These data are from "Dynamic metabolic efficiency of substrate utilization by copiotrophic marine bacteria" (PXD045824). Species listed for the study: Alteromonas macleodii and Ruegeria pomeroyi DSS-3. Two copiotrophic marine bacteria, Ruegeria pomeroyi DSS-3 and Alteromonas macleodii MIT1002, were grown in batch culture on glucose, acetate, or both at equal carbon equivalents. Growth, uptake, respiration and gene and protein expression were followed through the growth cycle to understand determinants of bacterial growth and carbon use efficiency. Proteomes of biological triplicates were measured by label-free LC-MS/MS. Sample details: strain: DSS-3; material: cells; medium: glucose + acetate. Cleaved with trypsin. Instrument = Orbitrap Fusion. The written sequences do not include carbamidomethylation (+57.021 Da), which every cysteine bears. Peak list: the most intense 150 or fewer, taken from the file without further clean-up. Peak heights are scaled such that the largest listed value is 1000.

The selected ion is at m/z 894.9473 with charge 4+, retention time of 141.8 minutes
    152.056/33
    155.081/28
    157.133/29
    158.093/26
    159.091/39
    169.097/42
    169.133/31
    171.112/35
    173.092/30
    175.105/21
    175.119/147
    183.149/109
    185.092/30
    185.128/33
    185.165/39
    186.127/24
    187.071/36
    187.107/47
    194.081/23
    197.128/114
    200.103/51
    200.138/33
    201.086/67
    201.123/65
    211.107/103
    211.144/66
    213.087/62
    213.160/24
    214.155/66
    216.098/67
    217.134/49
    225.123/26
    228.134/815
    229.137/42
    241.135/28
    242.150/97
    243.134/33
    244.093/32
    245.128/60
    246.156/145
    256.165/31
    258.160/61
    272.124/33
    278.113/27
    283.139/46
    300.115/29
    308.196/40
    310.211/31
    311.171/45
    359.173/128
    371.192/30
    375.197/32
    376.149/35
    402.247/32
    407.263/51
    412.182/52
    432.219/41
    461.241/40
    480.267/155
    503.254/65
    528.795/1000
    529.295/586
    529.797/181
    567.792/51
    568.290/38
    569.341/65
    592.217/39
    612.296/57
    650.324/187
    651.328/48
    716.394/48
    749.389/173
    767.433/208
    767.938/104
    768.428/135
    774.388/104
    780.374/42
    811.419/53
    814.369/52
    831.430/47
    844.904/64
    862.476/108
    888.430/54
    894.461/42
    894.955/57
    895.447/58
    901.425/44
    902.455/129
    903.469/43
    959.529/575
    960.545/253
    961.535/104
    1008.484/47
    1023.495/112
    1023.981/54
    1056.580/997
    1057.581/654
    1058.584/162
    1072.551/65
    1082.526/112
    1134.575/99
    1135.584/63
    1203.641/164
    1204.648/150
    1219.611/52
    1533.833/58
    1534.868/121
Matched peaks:
y(1)	175.119
y(2)	246.156
y(3)	375.197
y(4)	432.219
y(5)	503.254
y(6)	650.324
y(7)	749.389
y(8)	862.476
y(9)	959.529
y(9)^2+	480.267
y(10)	1056.580
y(10)^2+	528.795
y(11)	1203.641
b(2)	228.134
b(3)	359.173
y(1)-17	158.093
b(2)-17	211.107
a(2)	200.138
int LA-28	157.133
int AE-28	173.092
int PL-28	183.149
int PD-28	185.092
int LA	185.128
int LV-28	185.165
int GE	187.071
int QA	200.103
int AE	201.086
int LS	201.123
int PL	211.144
int PD	213.087
int LV	213.160
int QL-28	214.155
int SQ	216.098
int FP-28	217.134
int EL-18	225.123
int QL	242.150
int EL	243.134
int DQ	244.093
int FP	245.128
int PPL	308.196
int PLV	310.211
int PDY	376.149
int PPLV	407.263
b(2) iso1	229.137
y(10)^2+ iso1	529.295
y(10)^2+ iso2	529.797
y(6) iso1	651.328
y(10) iso1	1057.581
y(10) iso2	1058.584
y(11) iso1	1204.648
Match: VQMPDYTDQAELARVEAQLSQFPPLVFAGEAR - 90%
Formula: C159H246N42O50S | Calculated monoisotopic mass: 3575.7719 Da | Error: -3.3 ppm | Explained intensity: 69% | Backbone bonds with an ion: 13 of 31 | Order not fixed by the main ion series: V1-Q2, P4-Q21